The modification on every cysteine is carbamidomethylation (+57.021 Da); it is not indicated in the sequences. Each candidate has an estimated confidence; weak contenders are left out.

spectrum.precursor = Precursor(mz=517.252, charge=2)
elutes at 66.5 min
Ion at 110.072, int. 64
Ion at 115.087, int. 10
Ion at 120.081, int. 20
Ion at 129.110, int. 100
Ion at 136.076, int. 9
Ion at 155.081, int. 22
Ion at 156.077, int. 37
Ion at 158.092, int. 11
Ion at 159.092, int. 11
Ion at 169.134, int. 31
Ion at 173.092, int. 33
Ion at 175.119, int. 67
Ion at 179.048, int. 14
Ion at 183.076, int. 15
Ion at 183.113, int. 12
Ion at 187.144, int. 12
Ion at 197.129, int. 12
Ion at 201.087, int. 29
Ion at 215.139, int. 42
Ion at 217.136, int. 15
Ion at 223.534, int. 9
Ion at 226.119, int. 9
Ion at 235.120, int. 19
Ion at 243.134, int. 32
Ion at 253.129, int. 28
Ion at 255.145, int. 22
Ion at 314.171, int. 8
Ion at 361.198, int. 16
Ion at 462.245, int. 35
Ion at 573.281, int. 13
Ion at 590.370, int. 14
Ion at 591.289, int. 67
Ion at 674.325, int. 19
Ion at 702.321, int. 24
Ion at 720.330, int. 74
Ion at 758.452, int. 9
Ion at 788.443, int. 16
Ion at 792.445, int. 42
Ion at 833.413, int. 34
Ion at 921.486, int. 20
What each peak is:
- 158.092: y(1)-NH3
- 159.092: imm. W
- 173.092: a(2)
- 175.119: y(1)
- 183.076: b(2)-H2O
- 201.087: b(2)
- 215.139: LE-CO internal
- 243.134: LE internal
- 314.171: b(3)
- 361.198: y(2)
- 462.245: y(3)
- 573.281: y(4)-H2O
- 591.289: y(4)
- 702.321: y(5)-H2O
- 720.330: y(5)
- 833.413: y(6)
Top hit: EALEETWR
Confidence: 99%
Alternative assignments: -
PTMs: none
Chemical formula: C45H68N12O16
Share of listed intensity explained: 47%
Neutral mass: 1032.489 Da

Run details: This one is from Homo sapiens. Sample conditions: material: brain tissue, entorhinal cortex; clinical group: Alzheimer's disease (Braak stage III-IV); extract: NAS-d3 chemical acetylation, unenriched peptides (global proteome and acetylome). The proteins underwent trypsin digestion. Acquisition details: instrument Q Exactive HF, fragmentation HCD.